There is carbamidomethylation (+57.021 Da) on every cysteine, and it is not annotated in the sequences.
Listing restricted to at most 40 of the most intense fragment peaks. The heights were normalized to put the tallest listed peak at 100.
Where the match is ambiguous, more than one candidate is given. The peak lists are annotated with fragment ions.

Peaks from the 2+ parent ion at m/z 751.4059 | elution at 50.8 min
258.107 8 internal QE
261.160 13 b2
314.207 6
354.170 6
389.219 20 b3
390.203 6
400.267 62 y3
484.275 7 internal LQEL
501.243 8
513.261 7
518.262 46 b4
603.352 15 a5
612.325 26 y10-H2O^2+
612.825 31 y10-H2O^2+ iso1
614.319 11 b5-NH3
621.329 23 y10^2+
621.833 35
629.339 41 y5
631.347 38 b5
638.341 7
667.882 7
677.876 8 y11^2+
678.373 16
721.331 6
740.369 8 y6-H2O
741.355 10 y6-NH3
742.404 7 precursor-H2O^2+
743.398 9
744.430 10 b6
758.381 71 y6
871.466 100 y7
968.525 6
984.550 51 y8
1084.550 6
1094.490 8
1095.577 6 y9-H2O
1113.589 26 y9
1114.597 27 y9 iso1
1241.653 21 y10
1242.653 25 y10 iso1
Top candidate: FLQELLENDPKR
Certainty: high
Modifications: none
Elemental formula: C67H108N18O21
Theoretical neutral mass: 1500.7936 Da
Error: +2.4 ppm
Bonds covered: 8 of 11
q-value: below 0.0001
Precursor neutral mass: 1500.797 Da
Order not shown by the fragments: N8-D9, P10-R12

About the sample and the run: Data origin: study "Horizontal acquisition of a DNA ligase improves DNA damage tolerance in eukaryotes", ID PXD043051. Sample from Adineta vaga. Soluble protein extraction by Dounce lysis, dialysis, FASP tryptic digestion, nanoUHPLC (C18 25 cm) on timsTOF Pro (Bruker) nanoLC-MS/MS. Conditions of this sample: material: whole animal soluble protein extract. The proteins had been digested by trypsin. Which instrument? timsTOF Pro.